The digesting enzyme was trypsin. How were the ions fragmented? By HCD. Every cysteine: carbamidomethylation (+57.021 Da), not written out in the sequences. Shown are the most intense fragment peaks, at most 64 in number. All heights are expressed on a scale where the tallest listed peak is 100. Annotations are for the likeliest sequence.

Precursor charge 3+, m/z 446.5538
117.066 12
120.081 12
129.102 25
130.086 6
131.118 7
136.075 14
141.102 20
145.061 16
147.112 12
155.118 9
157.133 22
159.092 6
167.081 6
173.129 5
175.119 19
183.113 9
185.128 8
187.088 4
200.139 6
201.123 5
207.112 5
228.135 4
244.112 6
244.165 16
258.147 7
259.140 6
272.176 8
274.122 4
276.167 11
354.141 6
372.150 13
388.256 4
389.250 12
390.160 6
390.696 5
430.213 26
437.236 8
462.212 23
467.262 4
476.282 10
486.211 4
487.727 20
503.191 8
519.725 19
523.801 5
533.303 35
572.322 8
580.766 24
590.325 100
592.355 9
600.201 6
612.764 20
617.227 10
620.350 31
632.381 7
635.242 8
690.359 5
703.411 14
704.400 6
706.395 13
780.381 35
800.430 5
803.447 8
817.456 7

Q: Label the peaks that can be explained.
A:
- 175.119: y1 +R
- 276.167: y2 +T
- 389.250: y3 +L
- 476.282: y4 +S
- 533.303: y5 +G
- 590.325: y6 +G
- 703.411: y7 +L
- 817.456: y8 +N
- 145.061: b2 +SG
- 390.160: b5 +SGT
- 635.242: b7 +MN
- 259.140: y2-NH3
- 258.147: y5-H2O 2+
- 800.430: y8-NH3
- 372.150: b5-H2O
- 503.191: b6-H2O
- 117.066: a2
- 228.135: internal LGG

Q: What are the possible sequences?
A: SGSGTMNLGGSLTR, 99%

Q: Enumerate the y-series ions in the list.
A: y1, y2, y3, y4, y5, y6, y7 and y8.